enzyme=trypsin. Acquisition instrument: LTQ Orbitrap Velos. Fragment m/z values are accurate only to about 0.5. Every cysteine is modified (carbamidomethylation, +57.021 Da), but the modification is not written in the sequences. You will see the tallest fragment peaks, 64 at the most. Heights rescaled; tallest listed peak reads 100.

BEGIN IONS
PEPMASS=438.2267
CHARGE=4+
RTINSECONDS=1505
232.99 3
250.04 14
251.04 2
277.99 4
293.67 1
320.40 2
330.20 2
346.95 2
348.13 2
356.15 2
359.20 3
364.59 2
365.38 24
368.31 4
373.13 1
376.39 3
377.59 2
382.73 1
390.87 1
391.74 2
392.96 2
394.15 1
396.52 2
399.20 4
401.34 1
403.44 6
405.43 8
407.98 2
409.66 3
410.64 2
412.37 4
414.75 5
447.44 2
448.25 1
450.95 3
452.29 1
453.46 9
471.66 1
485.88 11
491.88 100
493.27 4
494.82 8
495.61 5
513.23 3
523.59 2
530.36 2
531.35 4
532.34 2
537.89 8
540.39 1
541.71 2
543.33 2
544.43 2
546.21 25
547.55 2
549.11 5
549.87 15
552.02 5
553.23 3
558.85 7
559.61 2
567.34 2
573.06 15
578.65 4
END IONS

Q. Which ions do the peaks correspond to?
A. [(365.38, "y6^2+"), (494.82, "y8^2+ +CV"), (491.88, "y12^3+"), (546.21, "y13^3+ +Y"), (277.99, "b2 +NY"), (549.11, "b4 +DR"), (250.04, "a2")]

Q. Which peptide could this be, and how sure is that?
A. NYDRVNCVGLFHKK [0.98]